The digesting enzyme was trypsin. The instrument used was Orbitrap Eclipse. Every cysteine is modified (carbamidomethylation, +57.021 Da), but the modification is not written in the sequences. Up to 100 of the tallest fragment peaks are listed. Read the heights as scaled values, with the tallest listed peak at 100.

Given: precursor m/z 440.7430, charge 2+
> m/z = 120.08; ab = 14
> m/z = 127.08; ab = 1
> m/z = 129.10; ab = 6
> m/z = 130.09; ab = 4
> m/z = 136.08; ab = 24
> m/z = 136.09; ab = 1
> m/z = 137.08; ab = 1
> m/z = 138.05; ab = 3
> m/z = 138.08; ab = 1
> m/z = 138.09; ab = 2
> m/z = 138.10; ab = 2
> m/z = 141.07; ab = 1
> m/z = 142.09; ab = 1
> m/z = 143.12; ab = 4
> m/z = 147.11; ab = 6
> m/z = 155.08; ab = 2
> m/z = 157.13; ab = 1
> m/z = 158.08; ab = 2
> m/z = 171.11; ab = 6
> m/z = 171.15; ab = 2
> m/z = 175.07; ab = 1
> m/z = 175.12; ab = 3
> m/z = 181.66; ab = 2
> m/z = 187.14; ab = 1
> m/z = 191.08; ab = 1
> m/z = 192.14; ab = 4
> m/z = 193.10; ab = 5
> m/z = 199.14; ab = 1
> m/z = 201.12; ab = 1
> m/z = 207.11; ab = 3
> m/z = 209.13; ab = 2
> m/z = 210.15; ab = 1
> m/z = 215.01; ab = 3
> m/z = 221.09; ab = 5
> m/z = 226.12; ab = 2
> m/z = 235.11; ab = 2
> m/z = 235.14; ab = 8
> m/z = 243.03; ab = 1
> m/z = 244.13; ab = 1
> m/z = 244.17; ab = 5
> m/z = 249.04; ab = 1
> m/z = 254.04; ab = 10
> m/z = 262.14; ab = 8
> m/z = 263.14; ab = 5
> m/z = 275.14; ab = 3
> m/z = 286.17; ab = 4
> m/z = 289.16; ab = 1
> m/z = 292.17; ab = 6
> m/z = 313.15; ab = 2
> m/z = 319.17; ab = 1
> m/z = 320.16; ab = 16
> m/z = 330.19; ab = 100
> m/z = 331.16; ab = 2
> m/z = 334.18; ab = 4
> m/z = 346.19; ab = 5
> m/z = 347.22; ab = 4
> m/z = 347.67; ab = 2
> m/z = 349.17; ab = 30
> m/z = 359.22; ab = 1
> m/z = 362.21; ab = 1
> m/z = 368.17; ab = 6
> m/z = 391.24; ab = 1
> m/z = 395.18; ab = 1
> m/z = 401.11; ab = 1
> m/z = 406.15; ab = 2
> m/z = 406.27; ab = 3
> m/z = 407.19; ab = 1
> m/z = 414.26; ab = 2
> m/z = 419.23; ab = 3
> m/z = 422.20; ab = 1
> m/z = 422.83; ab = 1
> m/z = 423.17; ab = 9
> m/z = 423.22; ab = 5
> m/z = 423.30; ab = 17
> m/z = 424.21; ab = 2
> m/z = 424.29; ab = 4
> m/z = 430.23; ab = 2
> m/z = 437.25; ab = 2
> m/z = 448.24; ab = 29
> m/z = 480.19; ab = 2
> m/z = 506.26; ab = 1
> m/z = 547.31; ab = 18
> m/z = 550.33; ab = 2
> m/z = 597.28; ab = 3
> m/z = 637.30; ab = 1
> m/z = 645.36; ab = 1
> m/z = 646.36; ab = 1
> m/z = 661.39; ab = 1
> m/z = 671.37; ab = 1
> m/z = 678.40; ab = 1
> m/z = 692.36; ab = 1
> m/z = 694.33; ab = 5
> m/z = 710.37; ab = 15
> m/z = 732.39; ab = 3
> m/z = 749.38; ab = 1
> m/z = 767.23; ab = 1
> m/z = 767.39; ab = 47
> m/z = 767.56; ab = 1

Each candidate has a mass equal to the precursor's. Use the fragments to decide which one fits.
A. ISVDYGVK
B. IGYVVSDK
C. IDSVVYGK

Answer: B
The number of matched b and y ions is 3 for A, 9 for B and 2 for C.

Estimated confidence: 99%
What each peak is: 767.39: y7, 349.17: y3, 448.24: y4, 136.08: immonium Y, 547.31: y5, 320.16: internal GYV, 710.37: y6, 262.14: y2, 171.11: b2, 147.11: y1, 129.10: y1-18, 130.09: y1-17, 334.18: b3, 143.12: a2, 419.23: internal GYVV, 430.23: y4-18, 331.16: y3-18, 749.38: y7-18, 244.13: y2-18, 137.08: immonium Y M+1, 692.36: y6-18, 362.21: internal YVV